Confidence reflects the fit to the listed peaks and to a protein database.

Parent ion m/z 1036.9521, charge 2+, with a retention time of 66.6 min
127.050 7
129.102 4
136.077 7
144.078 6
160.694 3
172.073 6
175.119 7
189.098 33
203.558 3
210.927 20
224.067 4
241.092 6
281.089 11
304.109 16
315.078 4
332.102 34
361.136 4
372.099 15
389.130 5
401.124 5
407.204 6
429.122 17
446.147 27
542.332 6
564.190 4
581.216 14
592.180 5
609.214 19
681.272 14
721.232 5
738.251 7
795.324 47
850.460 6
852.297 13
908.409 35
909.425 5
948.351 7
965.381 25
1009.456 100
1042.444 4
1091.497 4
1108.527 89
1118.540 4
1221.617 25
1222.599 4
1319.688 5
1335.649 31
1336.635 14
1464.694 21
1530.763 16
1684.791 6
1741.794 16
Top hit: (+57.02)-NC(+57.02)GGYENIVTLNNC(+57.02)MTR
Match probability: 75%
Peak assignments: immonium Y (136.077), a1 (144.078), b1 (172.073), y1 (175.119), a2 (304.109), b2-NH3 (315.078), b2 (332.102), b3-NH3 (372.099), b3 (389.130), y3 (407.204), b4-NH3 (429.122), b4 (446.147), a5 (581.216), b5-NH3 (592.180), b5 (609.214), y5 (681.272), b6-NH3 (721.232), b6 (738.251), y6 (795.324), b7 (852.297), y7 (908.409), b8-NH3 (948.351), b8 (965.381), y8 (1009.456), y9-NH3 (1091.497), y9 (1108.527), y10 (1221.617), y11 (1335.649), y12 (1464.694), y14 (1684.791), y15 (1741.794)

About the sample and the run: The sample is from Clostridioides difficile 630. Sample conditions: strain: 630; material: spores; extract: total spore proteins, urea 8 M. Enzyme: trypsin. Fragmentation: HCD; instrument: Q Exactive HF.